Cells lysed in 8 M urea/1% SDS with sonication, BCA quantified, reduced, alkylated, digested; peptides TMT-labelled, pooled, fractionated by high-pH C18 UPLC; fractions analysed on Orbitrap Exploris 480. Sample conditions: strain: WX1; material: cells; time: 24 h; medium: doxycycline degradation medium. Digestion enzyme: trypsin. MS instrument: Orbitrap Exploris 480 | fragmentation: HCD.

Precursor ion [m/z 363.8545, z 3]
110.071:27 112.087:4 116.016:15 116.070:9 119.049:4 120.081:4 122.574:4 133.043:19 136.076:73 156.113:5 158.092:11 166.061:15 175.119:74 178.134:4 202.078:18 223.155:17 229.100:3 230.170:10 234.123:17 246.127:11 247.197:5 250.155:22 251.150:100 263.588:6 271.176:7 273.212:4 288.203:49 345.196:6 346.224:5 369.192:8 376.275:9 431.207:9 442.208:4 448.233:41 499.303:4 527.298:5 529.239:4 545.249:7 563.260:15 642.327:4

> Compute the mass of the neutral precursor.
Multiplying (m/z − 1.00728) by 3 gives a neutral mass of 1088.542 Da.

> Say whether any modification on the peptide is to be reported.
Reportable modification: yes; carbamidomethylation on C6.

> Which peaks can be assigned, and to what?
175.119 -> y1, 288.203 -> y2, 448.233 -> y3, 563.260 -> y4, 251.150 -> b2, 527.298 -> b4, 642.327 -> b5, 158.092 -> y1-NH3, 271.176 -> y2-NH3, 431.207 -> y3-NH3, 545.249 -> y4-H2O, 346.224 -> b3-H2O, 223.155 -> a2, 499.303 -> a4, 529.239 -> internal HLYD, 110.071 -> immonium H, 112.087 -> immonium R-NH3, 133.043 -> immonium C(cam), 136.076 -> immonium Y

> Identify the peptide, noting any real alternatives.
* LHLYDC[Carbamidomethyl]LR (99%)

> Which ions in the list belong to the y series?
y1, y2, y3 and y4.

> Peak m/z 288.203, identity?
That's y2 at m/z 288.203, in other words the last 2 residues (LR), charge 1+.